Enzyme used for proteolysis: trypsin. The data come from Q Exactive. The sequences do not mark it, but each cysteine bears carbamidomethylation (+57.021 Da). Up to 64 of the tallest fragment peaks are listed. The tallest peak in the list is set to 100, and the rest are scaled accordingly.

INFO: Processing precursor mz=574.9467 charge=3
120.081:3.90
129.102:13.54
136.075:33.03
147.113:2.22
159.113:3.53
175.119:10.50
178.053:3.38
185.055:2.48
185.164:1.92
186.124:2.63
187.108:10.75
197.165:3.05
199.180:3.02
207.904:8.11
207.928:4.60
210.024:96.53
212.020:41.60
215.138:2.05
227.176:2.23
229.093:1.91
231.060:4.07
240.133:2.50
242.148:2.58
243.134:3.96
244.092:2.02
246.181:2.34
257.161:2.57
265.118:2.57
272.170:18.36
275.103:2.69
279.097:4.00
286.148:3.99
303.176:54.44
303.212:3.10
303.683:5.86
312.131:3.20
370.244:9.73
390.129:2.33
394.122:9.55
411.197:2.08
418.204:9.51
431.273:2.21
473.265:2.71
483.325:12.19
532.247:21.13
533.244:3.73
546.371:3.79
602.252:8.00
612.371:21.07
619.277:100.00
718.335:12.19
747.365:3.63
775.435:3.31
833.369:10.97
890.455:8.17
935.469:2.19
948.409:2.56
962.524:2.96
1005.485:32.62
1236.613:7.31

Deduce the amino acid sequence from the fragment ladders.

The precursor at m/z 574.9467 with charge 3+ has a neutral mass of 1721.818 Da.

y series (read from the C-terminus; start 19.018, water plus a proton):
y1 175.119: +156.101 = R
y2 303.176: +128.057 = Q
y3 418.204: +115.028 = D
y4 532.247: +114.043 = N
y5 619.277: +87.030 = S
y6 718.335: +99.058 = V
y7 833.369: +115.034 = D
y8 948.409: +115.040 = D
Last y ion to whole peptide (MH+): 774.42 = residues not identified by this step

b ladder (N-terminus first), start = proton (1.007):
b2 257.161: +256.154 = a gap consistent with K + Q
b3 370.244: +113.083 = L/I
b4 483.325: +113.081 = L/I
b5 612.371: +129.046 = E
b6 775.435: +163.064 = Y
b7 890.455: +115.020 = D
b8 1005.485: +115.030 = D

The steps fix <256.154>LLEYDDVSNDQR, where a mass stands for residues that they leave open. I and L are not distinguished.

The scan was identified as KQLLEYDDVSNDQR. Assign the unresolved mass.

KQ weighs 256.154, for the gap of 256.154.
Peptide mass: 1721.822 Da (calculated).

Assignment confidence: very strong
Identified fragments:
y5: 619.277
y2: 303.176
imm(Y): 136.075
b8: 1005.485
y4: 532.247
b5: 612.371
b4: 483.325
y6: 718.335
y7: 833.369
int VS: 187.108
y1: 175.119
b3: 370.244
int YDD: 394.122
y3: 418.204
b7: 890.455
y5-NH3: 602.252
int DD: 231.060
int YD: 279.097
y2-NH3: 286.148
int LE: 243.134
b2-H2O++: 120.081
int VS-CO: 159.113
b6: 775.435
int LL-CO: 199.180
int QL: 242.148
b2: 257.161
y8: 948.409
b2-NH3: 240.133
int LL: 227.176
int LE-CO: 215.138
int DQ: 244.092